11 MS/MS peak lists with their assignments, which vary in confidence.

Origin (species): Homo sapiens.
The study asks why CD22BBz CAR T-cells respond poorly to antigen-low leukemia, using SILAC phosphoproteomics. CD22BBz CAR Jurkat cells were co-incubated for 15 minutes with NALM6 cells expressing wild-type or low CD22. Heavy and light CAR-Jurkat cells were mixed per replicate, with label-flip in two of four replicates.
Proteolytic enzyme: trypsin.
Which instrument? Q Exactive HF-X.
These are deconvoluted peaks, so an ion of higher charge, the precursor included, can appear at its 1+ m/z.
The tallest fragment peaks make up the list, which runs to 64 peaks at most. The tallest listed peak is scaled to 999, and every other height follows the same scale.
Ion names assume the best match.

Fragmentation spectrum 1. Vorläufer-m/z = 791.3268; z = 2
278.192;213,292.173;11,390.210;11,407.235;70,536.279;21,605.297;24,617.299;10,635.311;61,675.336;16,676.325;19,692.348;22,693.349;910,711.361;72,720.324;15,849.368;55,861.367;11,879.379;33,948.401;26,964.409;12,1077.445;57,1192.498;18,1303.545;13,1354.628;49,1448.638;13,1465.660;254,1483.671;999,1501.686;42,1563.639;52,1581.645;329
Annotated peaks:
- y3 +PER(+6.02), 407.24
- y4 +E, 536.28
- b2 +ER(+6.02), 292.17
- b5 +EVD, 635.31
- b7 +ED, 879.38
- y3-17, 390.21
- y5-98, 605.30
- y6-98, 720.32
- y7-98, 849.37
- y10-98, 1192.50
- y11-98, 1354.63
- b5-18, 617.30
- b7-18, 861.37
- b8-98, 948.40
- b9-98, 1077.45
- b11-98, 1303.55
- precursor, 1581.65
Ranking:
1. ER(+6.02)EVDEDS(+79.97)EPER(+6.02) (prob. 0.90)
Share of listed intensity explained: 24%
Protein match: Ubiquitin carboxyl-terminal hydrolase 39 (USP39, Q53GS9)
Position in protein: 75-86
Observed mass: 1580.639 Da

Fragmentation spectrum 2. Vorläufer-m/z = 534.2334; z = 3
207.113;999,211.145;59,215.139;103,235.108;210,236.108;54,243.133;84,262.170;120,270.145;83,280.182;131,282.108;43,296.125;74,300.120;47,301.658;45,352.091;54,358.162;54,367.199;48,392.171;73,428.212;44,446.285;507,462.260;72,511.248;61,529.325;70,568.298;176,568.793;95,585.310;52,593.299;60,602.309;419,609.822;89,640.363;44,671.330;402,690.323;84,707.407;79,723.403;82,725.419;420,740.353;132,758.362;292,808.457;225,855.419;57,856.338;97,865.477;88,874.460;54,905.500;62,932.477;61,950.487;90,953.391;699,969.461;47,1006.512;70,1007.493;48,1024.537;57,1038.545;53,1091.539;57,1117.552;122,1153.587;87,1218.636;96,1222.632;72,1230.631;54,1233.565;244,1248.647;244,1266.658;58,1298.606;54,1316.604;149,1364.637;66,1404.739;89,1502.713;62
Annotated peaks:
- y4, 446.29
- y9^2, 511.25
- y11 +PD, 1233.57
- y5-98, 529.33
- y7-98, 723.40
- y9-98^2, 462.26
- y10-98, 1038.55
- y11-98^2, 568.30
- y12-98, 1316.60
- b3-98, 270.15
- b4-98, 367.20
Ranking:
1. SVT(+79.97)PDSLGHT(+79.97)PPAR(+6.02) (prob. 0.60)
2. S(+79.97)VTPDSLGHT(+79.97)PPAR(+6.02) (prob. 0.30)
Protein match: Insulin receptor substrate 1 (IRS1, P35568)
Position in protein: 444-457
Observed mass: 1599.678 Da

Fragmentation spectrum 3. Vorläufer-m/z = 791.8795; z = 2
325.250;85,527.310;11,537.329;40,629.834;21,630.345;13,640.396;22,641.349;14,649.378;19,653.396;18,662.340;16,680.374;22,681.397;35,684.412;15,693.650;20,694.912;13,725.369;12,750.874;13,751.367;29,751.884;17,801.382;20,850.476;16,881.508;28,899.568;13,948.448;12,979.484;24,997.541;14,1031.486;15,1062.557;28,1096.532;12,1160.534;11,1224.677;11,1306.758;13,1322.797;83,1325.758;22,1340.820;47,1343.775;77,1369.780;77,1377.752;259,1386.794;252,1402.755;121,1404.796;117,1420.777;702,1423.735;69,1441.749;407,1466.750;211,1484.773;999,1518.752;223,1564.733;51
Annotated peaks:
- y5, 684.41
- y7 +PS(+79.97), 948.45
- b2 +R(+6.02)R(+6.02), 325.25
- y7-98, 850.48
- y8-98, 1031.49
- y9-98, 1160.53
- b4-98, 537.33
- b6-98, 801.38
Ranking:
1. R(+6.02)R(+6.02)ET(+79.97)PS(+79.97)PR(+6.02)PM(+15.99)R(+6.02) (prob. 0.90)
Share of listed intensity explained: 5%
Protein match: Serine/arginine repetitive matrix protein 2 (SRRM2, Q9UQ35)
Position in protein: 2735-2745
Observed mass: 1581.744 Da

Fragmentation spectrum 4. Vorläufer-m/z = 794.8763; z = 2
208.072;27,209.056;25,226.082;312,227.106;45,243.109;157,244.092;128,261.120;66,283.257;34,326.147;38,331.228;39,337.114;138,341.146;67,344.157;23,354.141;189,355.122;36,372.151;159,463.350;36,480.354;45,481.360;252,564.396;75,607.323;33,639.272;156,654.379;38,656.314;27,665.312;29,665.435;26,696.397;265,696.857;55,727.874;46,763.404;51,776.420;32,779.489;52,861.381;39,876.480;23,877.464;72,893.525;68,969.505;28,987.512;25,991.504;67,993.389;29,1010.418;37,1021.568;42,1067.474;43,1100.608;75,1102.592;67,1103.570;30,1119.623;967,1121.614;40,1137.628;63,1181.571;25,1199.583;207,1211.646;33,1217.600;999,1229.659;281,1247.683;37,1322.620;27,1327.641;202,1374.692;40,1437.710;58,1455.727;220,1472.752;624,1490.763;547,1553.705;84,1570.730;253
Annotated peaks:
- y2 +K(+4.03)K(+4.03), 283.26
- y4 +PT, 481.36
- y7 +SQT(+79.97), 877.46
- y8 +N, 991.50
- y10 +PE, 1217.60
- b2 +EN, 244.09
- b3 +Q, 372.15
- y4-18, 463.35
- y5-98, 564.40
- y7-98, 779.49
- y8-98, 893.53
- y10-98, 1119.62
- y10-18, 1199.58
- y11-98, 1247.68
- y11-18, 1327.64
- b2-18, 226.08
- b3-18, 354.14
- b3-17, 355.12
- b9-98, 1010.42
- a3, 344.16
- int. NQ, 243.11
- int. PTK(+4.03), 331.23
- int. PEN, 341.15
Ranking:
1. ENQPENSQT(+79.97)PTK(+4.03)K(+4.03) (prob. 0.95)
Share of listed intensity explained: 52%
Protein match: Cell division cycle protein 20 homolog (CDC20, Q12834)
Position in protein: 98-110
Observed mass: 1587.738 Da

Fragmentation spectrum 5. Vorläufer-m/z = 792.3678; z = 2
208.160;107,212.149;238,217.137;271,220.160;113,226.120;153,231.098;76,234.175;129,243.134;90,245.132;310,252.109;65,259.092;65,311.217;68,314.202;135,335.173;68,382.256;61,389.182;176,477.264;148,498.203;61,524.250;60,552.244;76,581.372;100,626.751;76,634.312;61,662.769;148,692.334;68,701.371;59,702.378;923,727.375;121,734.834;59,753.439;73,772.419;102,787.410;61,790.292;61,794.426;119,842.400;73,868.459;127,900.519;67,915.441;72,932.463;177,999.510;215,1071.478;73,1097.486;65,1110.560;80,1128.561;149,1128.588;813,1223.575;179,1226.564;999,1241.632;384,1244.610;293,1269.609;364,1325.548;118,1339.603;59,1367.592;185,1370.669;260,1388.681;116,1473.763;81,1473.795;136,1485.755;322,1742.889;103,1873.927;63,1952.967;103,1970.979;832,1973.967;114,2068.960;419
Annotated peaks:
- y9, 1097.49
- y11 +IE, 1339.60
- b2 +LM, 245.13
- y2-98, 220.16
- y6-17^2, 389.18
- y7-98, 753.44
- y8-98, 868.46
- y9-98, 999.51
- y10-98, 1128.56
- y11-98, 1241.63
- a2, 217.14
Ranking:
1. LMIEMDGTENK(+4.03)S(+79.97)K(+4.03) (prob. 0.85)
2. none of these (prob. 0.15)
Share of listed intensity explained: 17%
Protein match: Alpha-enolase (ENO1, P06733)
Position in protein: 93-105
Observed mass: 1582.721 Da

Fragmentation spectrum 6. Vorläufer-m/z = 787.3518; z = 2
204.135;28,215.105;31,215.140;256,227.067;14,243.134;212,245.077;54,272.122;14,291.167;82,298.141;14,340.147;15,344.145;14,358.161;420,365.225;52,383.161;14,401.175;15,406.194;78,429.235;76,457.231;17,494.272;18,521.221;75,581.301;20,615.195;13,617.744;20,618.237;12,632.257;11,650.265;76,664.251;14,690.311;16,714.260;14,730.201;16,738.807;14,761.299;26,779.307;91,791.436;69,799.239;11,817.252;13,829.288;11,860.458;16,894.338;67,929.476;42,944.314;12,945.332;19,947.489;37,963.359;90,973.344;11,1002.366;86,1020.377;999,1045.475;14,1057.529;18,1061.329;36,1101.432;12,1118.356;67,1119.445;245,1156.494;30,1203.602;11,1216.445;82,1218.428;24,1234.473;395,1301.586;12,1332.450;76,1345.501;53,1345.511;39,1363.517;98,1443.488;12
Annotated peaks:
- y3 +PSR(+6.02), 365.23
- y4 +E, 494.27
- y5 +S, 581.30
- y7 +PL, 791.44
- y9 +SS(+79.97), 1045.48
- y12 +GAQ, 1301.59
- b5, 401.18
- y8-98, 860.46
- y9-98, 947.49
- y10-17, 1156.49
- y12-98, 1203.60
Ranking:
1. GSQGAQSS(+79.97)PLSEPSR(+6.02) (prob. 0.70)
2. GSQGAQS(+79.97)SPLSEPSR(+6.02) (prob. 0.20)
Protein match: WW domain binding protein 1-like (WBP1L, Q9NX94)
Position in protein: 152-166
Observed mass: 1572.689 Da

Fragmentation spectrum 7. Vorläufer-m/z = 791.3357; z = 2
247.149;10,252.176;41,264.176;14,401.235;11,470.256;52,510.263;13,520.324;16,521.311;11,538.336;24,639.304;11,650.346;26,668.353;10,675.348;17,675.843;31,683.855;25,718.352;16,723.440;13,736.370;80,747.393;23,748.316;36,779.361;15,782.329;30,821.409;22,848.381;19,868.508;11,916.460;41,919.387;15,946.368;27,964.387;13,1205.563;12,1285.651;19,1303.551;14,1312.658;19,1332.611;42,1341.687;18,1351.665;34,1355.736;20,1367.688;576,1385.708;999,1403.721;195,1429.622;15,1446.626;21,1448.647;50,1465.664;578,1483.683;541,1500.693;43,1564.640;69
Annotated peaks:
- y2 +AR(+6.02), 252.18
- y4 +EE, 510.26
- y5 +E, 639.30
- b4, 538.34
- y7-98, 779.36
- y8-98, 946.37
- b4-18, 520.32
- b4-17, 521.31
- b11-98, 1303.55
- precursor-18^2, 782.33
Ranking:
1. QR(+6.02)K(+4.03)DS(+79.97)AS(+79.97)EEEAR(+6.02) (prob. 0.90)
Share of listed intensity explained: 5%
Protein match: Cell growth-regulating nucleolar protein (LYAR, Q9NX58)
Position in protein: 254-265
Observed mass: 1580.657 Da

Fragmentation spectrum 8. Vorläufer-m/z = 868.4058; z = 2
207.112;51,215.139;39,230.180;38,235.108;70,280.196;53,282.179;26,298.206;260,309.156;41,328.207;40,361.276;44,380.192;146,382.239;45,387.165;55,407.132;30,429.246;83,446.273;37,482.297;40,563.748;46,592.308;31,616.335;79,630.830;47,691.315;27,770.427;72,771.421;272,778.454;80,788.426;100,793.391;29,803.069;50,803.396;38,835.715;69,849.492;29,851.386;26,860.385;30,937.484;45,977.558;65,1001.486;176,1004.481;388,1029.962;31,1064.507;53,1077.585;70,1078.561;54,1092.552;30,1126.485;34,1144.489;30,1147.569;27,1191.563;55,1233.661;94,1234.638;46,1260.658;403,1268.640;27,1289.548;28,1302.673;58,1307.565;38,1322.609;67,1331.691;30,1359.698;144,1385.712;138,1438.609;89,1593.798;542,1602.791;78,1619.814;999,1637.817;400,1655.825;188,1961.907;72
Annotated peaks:
- y2 +FK(+4.03), 298.21
- y3 +M, 429.25
- y4 +Y, 592.31
- y6 +NS, 793.39
- y8 +PN, 1004.48
- y10 +PK(+4.03), 1233.66
- b2 +YA, 235.11
- b10, 1144.49
- b11 +Y, 1307.57
- b12 +M, 1438.61
- y2-18, 280.20
- y11-98, 1302.67
- b10-18, 1126.49
- b10-18^2, 563.75
- b11-18, 1289.55
- a2, 207.11
Ranking:
1. YATS(+79.97)PK(+4.03)PNNSYMFK(+4.03) (prob. 0.80)
2. YAT(+79.97)SPK(+4.03)PNNSYMFK(+4.03) (prob. 0.15)
Protein match: Protein FAM117B (FAM117B, Q6P1L5)
Position in protein: 454-467
Observed mass: 1734.797 Da

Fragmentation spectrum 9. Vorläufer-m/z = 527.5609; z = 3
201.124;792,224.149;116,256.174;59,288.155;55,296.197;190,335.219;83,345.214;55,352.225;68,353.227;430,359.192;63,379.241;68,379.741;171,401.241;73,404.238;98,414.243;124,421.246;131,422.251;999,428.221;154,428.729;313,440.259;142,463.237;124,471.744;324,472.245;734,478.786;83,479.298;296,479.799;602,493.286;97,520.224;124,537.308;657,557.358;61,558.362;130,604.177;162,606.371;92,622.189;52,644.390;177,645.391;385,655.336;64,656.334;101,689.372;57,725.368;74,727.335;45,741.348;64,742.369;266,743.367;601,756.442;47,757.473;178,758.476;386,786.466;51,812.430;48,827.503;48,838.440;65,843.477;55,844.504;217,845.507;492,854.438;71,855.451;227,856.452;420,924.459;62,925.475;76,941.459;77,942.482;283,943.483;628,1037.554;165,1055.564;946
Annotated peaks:
- y3 +ATR(+6.02), 353.23
- y4 +S, 440.26
- y5 +P, 537.31
- y8 +SST, 812.43
- b5, 622.19
- y3-18, 335.22
- y4-18, 422.25
- y9-17, 942.48
- y9-17^2, 471.74
- b5-18, 604.18
Ranking:
1. HS(+79.97)SETFSSTPSATR(+6.02) (prob. 0.30)
2. HSS(+79.97)ETFSSTPSATR(+6.02) (prob. 0.20)
3. none of these (prob. 0.50)
Observed mass: 1579.661 Da

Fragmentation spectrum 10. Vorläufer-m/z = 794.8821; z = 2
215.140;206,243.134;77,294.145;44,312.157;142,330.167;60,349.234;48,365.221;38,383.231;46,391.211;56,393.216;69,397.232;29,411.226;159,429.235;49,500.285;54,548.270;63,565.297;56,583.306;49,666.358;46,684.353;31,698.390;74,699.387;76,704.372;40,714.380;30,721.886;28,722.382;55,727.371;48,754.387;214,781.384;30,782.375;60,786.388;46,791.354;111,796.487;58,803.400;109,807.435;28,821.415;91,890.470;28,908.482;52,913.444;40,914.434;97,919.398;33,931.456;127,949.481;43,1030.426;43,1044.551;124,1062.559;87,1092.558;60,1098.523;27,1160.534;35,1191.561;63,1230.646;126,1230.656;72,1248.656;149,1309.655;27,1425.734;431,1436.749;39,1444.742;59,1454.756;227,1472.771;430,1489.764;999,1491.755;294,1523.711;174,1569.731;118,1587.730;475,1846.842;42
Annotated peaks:
- y7, 919.40
- y9 +IQ, 1160.53
- b2 +EI, 243.13
- b3 +S, 330.17
- b4 +V, 429.24
- b7 +IQH, 807.44
- b8 +T, 908.48
- y5-98, 583.31
- y6-98, 684.35
- y7-98, 821.42
- y8-98, 949.48
- y8-17, 1030.43
- y9-98, 1062.56
- y11-98, 1248.66
- b3-18, 312.16
- b4-18, 411.23
- b8-18, 890.47
- a2, 215.14
Ranking:
1. EISVIQHTSS(+79.97)FEK(+4.03) (prob. 0.50)
2. EISVIQHTS(+79.97)SFEK(+4.03) (prob. 0.45)
Protein match: Transcription factor HIVEP3 (HIVEP3, Q5T1R4)
Position in protein: 796-808
Observed mass: 1587.750 Da

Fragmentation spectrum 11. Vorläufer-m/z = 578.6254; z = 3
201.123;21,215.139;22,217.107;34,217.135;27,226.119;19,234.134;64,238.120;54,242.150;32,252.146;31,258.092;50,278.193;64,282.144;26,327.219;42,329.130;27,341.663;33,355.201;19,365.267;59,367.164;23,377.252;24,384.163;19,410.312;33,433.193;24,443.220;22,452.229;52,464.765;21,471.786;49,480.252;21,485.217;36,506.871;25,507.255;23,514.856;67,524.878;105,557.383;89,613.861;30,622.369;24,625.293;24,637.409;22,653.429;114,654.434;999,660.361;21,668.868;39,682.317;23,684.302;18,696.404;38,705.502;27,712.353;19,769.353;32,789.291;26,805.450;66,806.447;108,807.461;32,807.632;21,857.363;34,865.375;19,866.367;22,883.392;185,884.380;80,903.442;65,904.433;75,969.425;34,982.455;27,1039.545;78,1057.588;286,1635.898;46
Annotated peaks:
- y2 +PR(+6.02), 278.19
- y3 +K(+4.03), 410.31
- y4 +F, 557.38
- y5 +P, 654.43
- y6^2 +V, 377.25
- y5-17, 637.41
- y12-18^2, 668.87
- b3-98, 282.14
- b6-98, 625.29
- b7-98, 682.32
- b8-98, 769.35
- b9-98, 883.39
- b10-98, 982.46
Ranking:
1. T(+79.97)PTQTNGSNVPFK(+4.03)PR(+6.02) (prob. 0.50)
2. TPTQT(+79.97)NGSNVPFK(+4.03)PR(+6.02) (prob. 0.25)
3. TPTQTNGS(+79.97)NVPFK(+4.03)PR(+6.02) (prob. 0.15)
4. TPT(+79.97)QTNGSNVPFK(+4.03)PR(+6.02) (prob. 0.05)
Protein match: General transcription factor II-I (GTF2I, P78347)
Position in protein: 703-717
Observed mass: 1732.854 Da